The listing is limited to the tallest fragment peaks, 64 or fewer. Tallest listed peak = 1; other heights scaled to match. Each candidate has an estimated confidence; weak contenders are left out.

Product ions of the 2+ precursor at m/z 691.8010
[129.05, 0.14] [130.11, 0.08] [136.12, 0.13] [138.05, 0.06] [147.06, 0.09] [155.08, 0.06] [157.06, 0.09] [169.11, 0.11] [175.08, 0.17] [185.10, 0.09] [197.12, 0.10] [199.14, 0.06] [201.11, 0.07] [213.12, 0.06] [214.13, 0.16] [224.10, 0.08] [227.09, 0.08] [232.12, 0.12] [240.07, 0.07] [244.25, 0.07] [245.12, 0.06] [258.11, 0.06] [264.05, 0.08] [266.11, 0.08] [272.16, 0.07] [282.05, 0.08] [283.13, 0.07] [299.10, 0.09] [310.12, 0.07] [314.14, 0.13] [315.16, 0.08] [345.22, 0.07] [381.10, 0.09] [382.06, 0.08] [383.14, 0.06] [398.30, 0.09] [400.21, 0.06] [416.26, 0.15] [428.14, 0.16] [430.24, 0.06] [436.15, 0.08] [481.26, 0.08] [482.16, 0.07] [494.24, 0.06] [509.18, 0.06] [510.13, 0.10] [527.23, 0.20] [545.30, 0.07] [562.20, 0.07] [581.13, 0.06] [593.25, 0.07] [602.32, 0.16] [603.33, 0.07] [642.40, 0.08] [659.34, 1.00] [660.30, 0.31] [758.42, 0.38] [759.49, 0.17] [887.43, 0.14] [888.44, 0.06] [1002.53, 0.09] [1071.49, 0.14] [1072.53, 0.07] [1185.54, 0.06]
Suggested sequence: VNS[Phospho]DEVGGEALGR
Conf.: 99%
Not ruled out: none
Calculated mass: 1381.5875 Da | Matched intensity: 58% | From protein: Hemoglobin subunit beta-1 (Hbb-b1, P02088) | Precursor neutral mass: 1381.587 Da | Order not fixed by the main ion series: V1-N2
Marked peaks:
[129.05, 0.14](none) [130.11, 0.08](none) [136.12, 0.13](none) [138.05, 0.06](none) [147.06, 0.09](none) [155.08, 0.06](none) [157.06, 0.09](y1-H2O) [169.11, 0.11](none) [175.08, 0.17](y1) [185.10, 0.09](none) [197.12, 0.10](b2-NH3) [199.14, 0.06](none) [201.11, 0.07](none) [213.12, 0.06](none) [214.13, 0.16](b2) [224.10, 0.08](none) [227.09, 0.08](none) [232.12, 0.12](y2) [240.07, 0.07](none) [244.25, 0.07](none) [245.12, 0.06](none) [258.11, 0.06](none) [264.05, 0.08](none) [266.11, 0.08](none) [272.16, 0.07](none) [282.05, 0.08](none) [283.13, 0.07](b3-H3PO4) [299.10, 0.09](none) [310.12, 0.07](none) [314.14, 0.13](none) [315.16, 0.08](none) [345.22, 0.07](y3) [381.10, 0.09](b3) [382.06, 0.08](none) [383.14, 0.06](none) [398.30, 0.09](y4-H2O or b4-H3PO4) [400.21, 0.06](none) [416.26, 0.15](y4) [428.14, 0.16](none) [430.24, 0.06](none) [436.15, 0.08](none) [481.26, 0.08](none) [482.16, 0.07](none) [494.24, 0.06](none) [509.18, 0.06](none) [510.13, 0.10](none) [527.23, 0.20](b5-H3PO4) [545.30, 0.07](y5) [562.20, 0.07](none) [581.13, 0.06](none) [593.25, 0.07](y12-H3PO4++) [602.32, 0.16](y6) [603.33, 0.07](y6 13C) [642.40, 0.08](y12++ or y7-NH3) [659.34, 1.00](y7) [660.30, 0.31](y7 13C) [758.42, 0.38](y8) [759.49, 0.17](y8 13C) [887.43, 0.14](y9) [888.44, 0.06](y9 13C) [1002.53, 0.09](y10) [1071.49, 0.14](y11-H3PO4) [1072.53, 0.07](y11-H3PO4 13C) [1185.54, 0.06](y12-H3PO4)

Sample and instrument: Sample species: Mus musculus. Instrument = Orbitrap Fusion Lumos. The fragment scans are low resolution (about ±0.5 m/z).